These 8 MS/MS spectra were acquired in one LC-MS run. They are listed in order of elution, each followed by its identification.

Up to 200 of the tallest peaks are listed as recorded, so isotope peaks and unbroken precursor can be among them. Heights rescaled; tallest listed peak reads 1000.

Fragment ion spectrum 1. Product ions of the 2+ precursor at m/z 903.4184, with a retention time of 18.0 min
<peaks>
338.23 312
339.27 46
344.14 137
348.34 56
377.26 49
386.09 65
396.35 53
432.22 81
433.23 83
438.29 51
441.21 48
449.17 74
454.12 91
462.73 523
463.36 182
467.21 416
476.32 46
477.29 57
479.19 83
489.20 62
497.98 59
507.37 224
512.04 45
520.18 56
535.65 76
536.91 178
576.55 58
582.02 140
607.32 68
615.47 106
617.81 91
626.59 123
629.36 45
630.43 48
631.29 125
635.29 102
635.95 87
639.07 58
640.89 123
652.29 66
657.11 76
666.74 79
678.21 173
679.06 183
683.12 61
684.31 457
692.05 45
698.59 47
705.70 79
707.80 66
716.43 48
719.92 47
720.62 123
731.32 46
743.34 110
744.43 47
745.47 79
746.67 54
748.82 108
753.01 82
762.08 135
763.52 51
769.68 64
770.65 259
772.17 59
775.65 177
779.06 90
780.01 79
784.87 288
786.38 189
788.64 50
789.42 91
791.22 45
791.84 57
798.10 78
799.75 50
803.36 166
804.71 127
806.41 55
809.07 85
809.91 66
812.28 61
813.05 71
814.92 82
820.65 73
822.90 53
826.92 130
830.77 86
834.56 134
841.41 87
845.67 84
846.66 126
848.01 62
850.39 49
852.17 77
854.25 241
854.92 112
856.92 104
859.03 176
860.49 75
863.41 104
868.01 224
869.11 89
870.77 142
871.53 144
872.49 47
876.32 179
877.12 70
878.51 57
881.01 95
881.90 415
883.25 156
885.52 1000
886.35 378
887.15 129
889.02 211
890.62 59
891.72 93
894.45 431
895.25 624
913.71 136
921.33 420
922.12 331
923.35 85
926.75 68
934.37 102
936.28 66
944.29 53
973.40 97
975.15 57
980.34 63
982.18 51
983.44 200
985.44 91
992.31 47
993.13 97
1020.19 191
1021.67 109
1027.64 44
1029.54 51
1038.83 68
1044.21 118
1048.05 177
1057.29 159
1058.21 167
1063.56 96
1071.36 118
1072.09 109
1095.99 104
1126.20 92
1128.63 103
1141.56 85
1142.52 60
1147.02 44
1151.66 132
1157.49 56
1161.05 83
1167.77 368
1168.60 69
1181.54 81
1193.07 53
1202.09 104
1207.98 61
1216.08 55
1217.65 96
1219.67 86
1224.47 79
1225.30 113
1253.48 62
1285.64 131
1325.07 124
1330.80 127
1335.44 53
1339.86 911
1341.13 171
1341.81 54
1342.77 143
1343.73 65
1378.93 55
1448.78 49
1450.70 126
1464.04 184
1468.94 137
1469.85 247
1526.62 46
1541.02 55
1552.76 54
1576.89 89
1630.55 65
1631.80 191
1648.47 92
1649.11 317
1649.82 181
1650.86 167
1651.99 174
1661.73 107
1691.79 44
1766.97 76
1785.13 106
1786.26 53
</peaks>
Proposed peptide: [+229.1629]-NYQNGDVFGDEYR
Reliability: 99%
Mass error: +0.2 ppm; Backbone bonds with an ion: 10 of 12
Ions assigned: y(2) 338.23; b(1) 344.14; y(3) 467.21; b(2)-H2O 489.20; b(2) 507.37; a(3) 607.32; b(3) 635.29; y(6) 786.38; b(5)-NH3 789.42; b(5) 806.41; y(7) 885.52; y(7) iso1 886.35; p-H2O²⁺ 894.45; b(6) 921.33; b(8) 1167.77; b(8) iso1 1168.60; b(10) 1339.86; b(11)-H2O 1450.70; b(12) 1631.80

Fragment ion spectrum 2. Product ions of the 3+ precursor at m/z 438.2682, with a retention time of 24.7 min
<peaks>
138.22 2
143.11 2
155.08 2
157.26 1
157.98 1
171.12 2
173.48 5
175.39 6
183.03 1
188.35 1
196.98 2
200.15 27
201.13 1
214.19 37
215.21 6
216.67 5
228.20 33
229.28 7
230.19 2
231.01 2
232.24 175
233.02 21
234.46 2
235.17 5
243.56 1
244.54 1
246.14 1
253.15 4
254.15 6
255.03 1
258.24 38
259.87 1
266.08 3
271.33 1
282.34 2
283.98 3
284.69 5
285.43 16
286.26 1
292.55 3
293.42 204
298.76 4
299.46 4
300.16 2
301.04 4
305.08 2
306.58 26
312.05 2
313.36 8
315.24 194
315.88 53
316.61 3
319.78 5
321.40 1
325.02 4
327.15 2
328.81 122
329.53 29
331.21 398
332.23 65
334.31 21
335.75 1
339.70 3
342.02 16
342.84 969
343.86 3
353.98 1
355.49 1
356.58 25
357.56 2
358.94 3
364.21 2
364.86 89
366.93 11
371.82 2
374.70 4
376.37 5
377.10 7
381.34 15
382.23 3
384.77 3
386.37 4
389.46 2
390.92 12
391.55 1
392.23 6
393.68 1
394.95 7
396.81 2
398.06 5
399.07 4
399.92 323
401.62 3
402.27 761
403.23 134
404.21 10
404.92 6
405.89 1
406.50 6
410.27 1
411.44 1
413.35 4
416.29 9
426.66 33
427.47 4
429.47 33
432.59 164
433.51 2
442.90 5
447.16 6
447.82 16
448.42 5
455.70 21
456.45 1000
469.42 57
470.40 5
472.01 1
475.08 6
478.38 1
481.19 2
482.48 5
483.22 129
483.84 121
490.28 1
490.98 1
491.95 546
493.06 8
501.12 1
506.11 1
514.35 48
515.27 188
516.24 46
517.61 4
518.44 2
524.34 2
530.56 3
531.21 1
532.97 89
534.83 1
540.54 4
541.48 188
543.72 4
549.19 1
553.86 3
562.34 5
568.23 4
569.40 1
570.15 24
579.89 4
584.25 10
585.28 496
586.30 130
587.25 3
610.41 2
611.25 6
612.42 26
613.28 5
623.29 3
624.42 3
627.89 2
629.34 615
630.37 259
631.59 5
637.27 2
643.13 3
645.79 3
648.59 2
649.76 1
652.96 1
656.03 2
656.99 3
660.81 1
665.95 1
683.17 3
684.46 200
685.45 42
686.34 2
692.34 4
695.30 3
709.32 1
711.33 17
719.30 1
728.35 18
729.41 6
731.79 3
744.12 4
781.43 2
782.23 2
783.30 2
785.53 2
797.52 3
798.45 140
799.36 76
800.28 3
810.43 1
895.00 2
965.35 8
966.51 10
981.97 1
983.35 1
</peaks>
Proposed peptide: [+229.1629]-VGQAVNLAVGR
Reliability: 99%
Mass error: +0.1 ppm; Backbone bonds with an ion: 8 of 10
Ions assigned: y(2)-H2O 214.19; y(2) 232.24; y(5)²⁺ 258.24; b(4)²⁺ 293.42; y(6)²⁺ 315.24; y(3) 331.21; b(5)²⁺ 342.84; y(7)²⁺ 364.86; b(6)²⁺ 399.92; y(4) 402.27; y(4) iso1 403.23; p-H2O³⁺ 432.59; b(7)²⁺ 456.45; b(8)-H2O²⁺ or b(8)-NH3²⁺ 483.22; b(8)²⁺ 491.95; b(3) 514.35; y(5) 515.27; y(5) iso1 516.24; b(9)²⁺ 541.48; b(10)²⁺ 570.15; b(4) 585.28; b(4) iso1 586.30; y(6)-NH3 612.42; y(6)-NH3 iso1 613.28; y(6) 629.34; y(6) iso1 630.37; b(5) 684.46; b(5) iso1 685.45; b(6) 798.45

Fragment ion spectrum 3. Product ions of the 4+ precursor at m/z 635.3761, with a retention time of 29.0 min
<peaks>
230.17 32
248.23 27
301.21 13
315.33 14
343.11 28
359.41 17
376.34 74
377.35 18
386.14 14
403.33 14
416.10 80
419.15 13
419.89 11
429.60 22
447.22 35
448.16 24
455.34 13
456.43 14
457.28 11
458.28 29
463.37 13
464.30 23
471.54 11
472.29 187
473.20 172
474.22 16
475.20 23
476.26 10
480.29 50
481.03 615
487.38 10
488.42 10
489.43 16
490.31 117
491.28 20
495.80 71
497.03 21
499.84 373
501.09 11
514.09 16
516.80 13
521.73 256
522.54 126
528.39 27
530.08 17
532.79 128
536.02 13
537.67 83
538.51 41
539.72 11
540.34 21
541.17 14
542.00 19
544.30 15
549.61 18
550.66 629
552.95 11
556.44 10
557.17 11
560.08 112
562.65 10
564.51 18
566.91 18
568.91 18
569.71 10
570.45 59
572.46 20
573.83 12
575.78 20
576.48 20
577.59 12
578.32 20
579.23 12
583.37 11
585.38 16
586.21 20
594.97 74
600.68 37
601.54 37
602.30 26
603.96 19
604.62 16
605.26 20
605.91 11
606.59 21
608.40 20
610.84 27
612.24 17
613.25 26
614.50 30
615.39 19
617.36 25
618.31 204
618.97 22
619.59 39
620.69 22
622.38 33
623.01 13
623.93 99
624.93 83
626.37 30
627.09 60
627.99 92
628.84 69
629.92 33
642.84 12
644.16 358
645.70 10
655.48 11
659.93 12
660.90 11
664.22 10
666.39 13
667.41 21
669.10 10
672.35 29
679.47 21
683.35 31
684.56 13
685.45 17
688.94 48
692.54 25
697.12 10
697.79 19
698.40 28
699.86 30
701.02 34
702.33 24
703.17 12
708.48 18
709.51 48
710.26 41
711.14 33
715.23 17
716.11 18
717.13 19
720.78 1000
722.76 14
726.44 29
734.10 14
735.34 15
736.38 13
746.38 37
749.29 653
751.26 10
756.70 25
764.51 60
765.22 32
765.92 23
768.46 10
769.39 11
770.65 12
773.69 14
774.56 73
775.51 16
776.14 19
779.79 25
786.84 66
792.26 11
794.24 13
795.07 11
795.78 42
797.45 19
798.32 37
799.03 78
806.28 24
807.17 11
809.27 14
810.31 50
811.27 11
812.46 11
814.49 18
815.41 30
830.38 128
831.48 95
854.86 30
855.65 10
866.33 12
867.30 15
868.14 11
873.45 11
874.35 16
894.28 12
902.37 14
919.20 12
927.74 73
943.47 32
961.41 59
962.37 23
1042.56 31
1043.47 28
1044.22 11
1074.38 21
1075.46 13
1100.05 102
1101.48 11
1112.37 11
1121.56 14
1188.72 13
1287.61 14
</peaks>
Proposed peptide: [+229.1629]-NISSAQIVGPGPK[+229.1629]PEASAK[+229.1629]
Reliability: 99%
Mass error: -1.3 ppm; Backbone bonds with an ion: 7 of 18
Ions assigned: y(1) 376.34; y(1) iso1 377.35; b(6)²⁺ or y(6)²⁺ 416.10; y(2) 447.22; b(7)²⁺ 472.29; y(10)³⁺ 481.03; y(11)³⁺ 499.84; y(12)³⁺ 532.79; b(9)²⁺ 550.66; b(11)-H2O²⁺ 618.31; b(5) 702.33; b(5) iso1 703.17; y(10)²⁺ 720.78; y(11)²⁺ 749.29; b(6) 830.38; b(7) 943.47; b(8) 1042.56

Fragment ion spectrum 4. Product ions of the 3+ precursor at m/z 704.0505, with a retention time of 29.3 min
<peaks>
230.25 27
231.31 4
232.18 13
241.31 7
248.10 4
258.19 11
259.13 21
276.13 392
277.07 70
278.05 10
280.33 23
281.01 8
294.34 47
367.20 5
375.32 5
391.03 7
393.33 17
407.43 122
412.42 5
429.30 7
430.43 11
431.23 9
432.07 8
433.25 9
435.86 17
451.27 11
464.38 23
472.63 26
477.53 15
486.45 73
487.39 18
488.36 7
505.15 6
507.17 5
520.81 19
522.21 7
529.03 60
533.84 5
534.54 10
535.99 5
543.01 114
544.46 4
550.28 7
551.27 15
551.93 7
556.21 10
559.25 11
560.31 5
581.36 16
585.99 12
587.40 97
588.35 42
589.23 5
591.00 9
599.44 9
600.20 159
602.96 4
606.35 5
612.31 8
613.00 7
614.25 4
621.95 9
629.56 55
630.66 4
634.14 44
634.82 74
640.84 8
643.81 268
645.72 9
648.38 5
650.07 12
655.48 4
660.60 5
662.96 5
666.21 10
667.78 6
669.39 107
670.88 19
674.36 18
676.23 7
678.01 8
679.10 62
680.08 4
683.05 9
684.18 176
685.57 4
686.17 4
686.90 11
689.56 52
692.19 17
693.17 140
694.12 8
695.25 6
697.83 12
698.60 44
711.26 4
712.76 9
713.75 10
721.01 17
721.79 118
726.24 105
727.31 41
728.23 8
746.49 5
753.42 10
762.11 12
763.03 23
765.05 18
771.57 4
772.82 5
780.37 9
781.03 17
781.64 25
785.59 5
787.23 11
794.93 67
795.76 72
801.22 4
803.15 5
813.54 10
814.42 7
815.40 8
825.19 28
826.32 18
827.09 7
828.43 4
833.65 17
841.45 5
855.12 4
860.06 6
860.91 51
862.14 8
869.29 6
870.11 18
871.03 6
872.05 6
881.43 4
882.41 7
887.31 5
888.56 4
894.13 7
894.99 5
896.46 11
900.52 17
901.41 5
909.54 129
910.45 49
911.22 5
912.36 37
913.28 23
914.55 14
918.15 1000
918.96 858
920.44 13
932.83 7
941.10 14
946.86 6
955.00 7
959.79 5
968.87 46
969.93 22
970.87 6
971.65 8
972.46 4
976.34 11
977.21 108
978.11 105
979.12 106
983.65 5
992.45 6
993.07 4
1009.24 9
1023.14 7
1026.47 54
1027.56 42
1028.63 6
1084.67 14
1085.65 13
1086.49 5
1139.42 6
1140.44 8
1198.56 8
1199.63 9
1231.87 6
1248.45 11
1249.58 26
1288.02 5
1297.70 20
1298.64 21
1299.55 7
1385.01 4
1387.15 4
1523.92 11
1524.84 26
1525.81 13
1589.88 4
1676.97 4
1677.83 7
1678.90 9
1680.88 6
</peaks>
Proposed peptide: [+229.1629]-K[+229.1629]PEGTINSVGFMDTR
Reliability: 99%
Mass error: +0.1 ppm; Backbone bonds with an ion: 11 of 14
Ions assigned: y(2)-NH3 259.13; y(2) 276.13; b(1)²⁺ 294.34; b(3)²⁺ 407.43; b(5)²⁺ 486.45; b(6)²⁺ 543.01; b(1) 587.40; b(1) iso1 588.35; b(7)²⁺ 600.20; b(8)²⁺ 643.81; y(5) 669.39; b(9)-H2O²⁺ or b(9)-NH3²⁺ 684.18; b(9)²⁺ 693.17; b(10)²⁺ 721.79; y(6) 726.24; y(6) iso1 727.31; b(11)²⁺ 794.93; b(12)²⁺ 860.91; y(8) 912.36; y(8) iso1 913.28; b(13)²⁺ 918.15; y(9) 1026.47; y(9) iso1 1027.56; y(12) 1297.70

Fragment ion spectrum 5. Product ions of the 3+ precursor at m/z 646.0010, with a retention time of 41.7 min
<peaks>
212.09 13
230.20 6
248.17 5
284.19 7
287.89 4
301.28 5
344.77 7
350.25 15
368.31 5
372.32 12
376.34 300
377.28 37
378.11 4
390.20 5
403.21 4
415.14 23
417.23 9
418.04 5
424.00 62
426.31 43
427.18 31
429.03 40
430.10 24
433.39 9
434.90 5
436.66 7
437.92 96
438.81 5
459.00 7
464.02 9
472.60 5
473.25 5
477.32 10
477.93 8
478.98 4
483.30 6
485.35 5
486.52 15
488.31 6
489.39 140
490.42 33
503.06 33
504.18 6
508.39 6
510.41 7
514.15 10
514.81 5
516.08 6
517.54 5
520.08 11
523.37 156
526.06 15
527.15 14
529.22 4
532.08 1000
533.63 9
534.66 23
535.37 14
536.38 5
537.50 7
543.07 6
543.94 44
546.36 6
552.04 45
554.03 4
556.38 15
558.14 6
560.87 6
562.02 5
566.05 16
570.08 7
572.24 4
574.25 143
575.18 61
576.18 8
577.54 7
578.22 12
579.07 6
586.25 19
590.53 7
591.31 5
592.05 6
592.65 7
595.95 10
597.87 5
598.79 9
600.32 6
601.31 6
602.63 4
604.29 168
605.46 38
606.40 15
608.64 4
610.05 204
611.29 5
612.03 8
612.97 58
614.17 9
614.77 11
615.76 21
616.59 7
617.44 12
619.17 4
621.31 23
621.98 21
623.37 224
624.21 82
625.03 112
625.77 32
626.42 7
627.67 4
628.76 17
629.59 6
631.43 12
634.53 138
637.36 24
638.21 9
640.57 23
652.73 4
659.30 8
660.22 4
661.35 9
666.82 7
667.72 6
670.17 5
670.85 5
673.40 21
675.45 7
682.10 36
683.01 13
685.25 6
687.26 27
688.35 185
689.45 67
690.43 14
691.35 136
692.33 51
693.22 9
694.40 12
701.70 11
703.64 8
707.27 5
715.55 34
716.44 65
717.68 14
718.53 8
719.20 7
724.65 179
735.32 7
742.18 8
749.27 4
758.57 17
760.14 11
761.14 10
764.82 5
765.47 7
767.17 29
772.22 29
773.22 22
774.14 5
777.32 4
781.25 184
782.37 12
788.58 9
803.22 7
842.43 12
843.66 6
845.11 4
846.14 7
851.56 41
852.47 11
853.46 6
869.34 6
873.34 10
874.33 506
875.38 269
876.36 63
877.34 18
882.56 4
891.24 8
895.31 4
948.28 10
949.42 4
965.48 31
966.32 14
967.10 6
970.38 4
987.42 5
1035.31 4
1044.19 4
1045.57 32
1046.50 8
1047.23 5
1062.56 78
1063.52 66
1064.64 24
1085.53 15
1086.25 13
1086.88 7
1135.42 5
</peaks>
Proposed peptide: [+229.1629]-C[+57.0215]LANWPNC[+57.0215]SDLK[+229.1629]
Reliability: 99%
Mass error: +3.3 ppm; Backbone bonds with an ion: 9 of 11
Ions assigned: y(1) 376.34; y(1) iso1 377.28; y(5)²⁺ 426.31; b(5)²⁺ 437.92; y(2) 489.39; y(2) iso1 490.42; y(7)²⁺ 532.08; b(3) 574.25; b(3) iso1 575.18; y(3) 604.29; y(3) iso1 605.46; b(8)²⁺ 623.37; y(8)²⁺ 625.03; b(4) 688.35; b(4) iso1 689.45; y(4) 691.35; y(4) iso1 692.33; b(10)²⁺ 724.65; b(11)²⁺ 781.25; y(5) 851.56; y(5) iso1 852.47; b(5) 874.33; b(5) iso1 875.38; y(6) 965.48; y(6) iso1 966.32; y(7) 1062.56; y(7) iso1 1063.52

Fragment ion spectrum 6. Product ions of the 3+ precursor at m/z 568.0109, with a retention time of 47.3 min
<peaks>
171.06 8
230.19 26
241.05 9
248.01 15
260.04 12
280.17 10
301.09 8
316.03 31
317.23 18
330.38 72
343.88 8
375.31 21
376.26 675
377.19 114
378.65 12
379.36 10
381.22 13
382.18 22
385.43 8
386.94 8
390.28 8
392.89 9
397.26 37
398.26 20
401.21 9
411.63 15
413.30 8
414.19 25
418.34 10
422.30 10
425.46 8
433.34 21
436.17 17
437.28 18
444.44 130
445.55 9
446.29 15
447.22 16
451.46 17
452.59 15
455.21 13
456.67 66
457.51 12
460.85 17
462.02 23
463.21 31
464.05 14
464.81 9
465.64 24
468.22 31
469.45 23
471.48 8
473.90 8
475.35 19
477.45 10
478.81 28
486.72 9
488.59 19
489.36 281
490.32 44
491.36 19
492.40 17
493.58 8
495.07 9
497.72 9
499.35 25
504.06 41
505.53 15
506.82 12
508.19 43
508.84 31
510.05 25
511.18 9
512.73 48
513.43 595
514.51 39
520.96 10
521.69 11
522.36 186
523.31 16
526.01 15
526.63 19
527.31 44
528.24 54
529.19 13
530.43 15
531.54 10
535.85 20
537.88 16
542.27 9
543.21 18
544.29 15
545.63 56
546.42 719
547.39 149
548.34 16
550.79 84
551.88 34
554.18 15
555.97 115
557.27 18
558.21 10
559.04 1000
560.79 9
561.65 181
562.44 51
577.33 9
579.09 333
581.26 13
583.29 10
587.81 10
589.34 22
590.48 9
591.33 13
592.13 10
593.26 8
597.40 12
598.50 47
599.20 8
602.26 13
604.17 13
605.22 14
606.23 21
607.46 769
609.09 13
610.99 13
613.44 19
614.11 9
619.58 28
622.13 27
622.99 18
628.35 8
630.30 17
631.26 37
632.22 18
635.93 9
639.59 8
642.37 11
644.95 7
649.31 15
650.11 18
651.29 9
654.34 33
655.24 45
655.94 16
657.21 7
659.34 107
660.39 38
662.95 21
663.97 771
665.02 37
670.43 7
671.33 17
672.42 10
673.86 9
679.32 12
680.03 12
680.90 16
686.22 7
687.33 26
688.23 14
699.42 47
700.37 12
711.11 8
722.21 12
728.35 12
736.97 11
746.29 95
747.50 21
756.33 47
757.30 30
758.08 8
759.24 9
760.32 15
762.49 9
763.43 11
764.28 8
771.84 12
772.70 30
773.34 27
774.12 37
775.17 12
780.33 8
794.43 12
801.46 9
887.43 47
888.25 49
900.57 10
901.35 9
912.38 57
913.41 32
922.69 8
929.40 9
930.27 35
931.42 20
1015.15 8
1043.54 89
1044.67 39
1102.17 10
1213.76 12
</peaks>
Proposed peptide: [+229.1629]-LNSSDPSLIGLK[+229.1629]
Reliability: 99%
Mass error: +1.8 ppm; Backbone bonds with an ion: 6 of 11
Ions assigned: y(1) 376.26; y(1) iso1 377.19; y(7)²⁺ 478.81; y(2) 489.36; y(2) iso1 490.32; b(8)-H2O²⁺ 513.43; b(8)²⁺ 522.36; y(3) 546.42; y(3) iso1 547.39; b(9)²⁺ 579.09; b(10)²⁺ 607.46; b(4) 631.26; b(4) iso1 632.22; y(4) 659.34; y(4) iso1 660.39; b(11)²⁺ 663.97; b(5) 746.29; b(8) 1043.54; b(8) iso1 1044.67

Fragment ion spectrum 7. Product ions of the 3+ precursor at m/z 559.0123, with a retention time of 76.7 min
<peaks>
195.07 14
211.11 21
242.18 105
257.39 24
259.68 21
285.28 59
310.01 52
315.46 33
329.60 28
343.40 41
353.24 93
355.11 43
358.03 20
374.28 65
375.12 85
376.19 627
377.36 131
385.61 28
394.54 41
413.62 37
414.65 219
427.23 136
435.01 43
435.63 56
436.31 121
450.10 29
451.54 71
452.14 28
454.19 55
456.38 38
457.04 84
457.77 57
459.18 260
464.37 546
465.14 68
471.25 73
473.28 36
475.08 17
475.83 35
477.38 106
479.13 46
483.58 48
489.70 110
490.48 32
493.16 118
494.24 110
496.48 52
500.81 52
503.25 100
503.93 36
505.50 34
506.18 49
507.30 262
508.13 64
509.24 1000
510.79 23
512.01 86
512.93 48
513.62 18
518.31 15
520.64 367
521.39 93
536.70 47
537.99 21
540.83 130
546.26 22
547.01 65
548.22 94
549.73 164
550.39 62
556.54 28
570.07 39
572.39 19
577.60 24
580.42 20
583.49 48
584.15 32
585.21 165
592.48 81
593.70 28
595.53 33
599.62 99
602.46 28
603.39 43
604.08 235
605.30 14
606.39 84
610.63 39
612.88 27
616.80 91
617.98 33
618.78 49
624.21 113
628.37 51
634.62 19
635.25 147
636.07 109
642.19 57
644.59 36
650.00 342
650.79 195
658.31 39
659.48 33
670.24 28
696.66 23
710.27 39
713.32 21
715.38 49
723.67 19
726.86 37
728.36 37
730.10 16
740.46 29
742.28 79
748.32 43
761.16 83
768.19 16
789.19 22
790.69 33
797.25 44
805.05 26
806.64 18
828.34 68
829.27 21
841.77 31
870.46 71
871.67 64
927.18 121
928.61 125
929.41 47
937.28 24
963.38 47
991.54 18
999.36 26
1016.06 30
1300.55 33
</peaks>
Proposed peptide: [+229.1629]-VALDSLVLQMK[+229.1629]
Reliability: 90%
Mass error: -0.3 ppm; Backbone bonds with an ion: 7 of 10
Ions assigned: y(1) 376.19; y(1) iso1 377.36; b(6)²⁺ 414.65; b(7)²⁺ 464.37; y(2) 507.30; y(2) iso1 508.13; b(8)-H2O²⁺ 512.01; b(8)²⁺ 520.64; b(9)²⁺ 585.21; b(4) 628.37; y(3) 635.25; b(10)²⁺ 650.00; b(5) 715.38; y(4) 748.32; b(6) 828.34; b(6) iso1 829.27

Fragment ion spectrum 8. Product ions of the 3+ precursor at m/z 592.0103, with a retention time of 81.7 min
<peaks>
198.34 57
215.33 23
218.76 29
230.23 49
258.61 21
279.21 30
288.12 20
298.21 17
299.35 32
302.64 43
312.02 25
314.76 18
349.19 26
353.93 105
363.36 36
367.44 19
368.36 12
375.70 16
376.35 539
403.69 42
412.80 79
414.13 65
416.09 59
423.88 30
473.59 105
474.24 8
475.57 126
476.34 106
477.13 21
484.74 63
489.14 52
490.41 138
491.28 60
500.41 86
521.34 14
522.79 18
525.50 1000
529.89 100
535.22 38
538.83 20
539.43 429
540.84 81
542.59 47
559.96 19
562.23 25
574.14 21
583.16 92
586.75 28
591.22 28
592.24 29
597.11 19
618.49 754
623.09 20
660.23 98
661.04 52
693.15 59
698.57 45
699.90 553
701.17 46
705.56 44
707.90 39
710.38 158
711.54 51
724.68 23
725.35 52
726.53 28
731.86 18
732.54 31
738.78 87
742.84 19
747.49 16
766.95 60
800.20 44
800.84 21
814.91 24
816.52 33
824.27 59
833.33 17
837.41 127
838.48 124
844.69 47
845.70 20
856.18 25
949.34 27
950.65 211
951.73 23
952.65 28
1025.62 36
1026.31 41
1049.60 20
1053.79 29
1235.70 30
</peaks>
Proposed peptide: [+229.1629]-VFDVFLVEGYK[+229.1629]
Reliability: 99%
Mass error: -1.6 ppm; Backbone bonds with an ion: 5 of 10
Ions assigned: y(1) 376.35; y(5)²⁺ 412.80; b(7)²⁺ 525.50; y(2) 539.43; b(9)²⁺ 618.49; b(10)²⁺ 699.90; b(5) 837.41; b(6) 950.65; b(6) iso1 951.73; b(7) 1049.60; b(9) 1235.70

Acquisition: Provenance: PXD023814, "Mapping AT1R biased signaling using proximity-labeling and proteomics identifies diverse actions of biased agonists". The biological source of the sample is Homo sapiens. Enzyme used for proteolysis: trypsin. MS2 fragmentation method: CID. Low-resolution MS/MS; allow 0.5 m/z on fragment masses.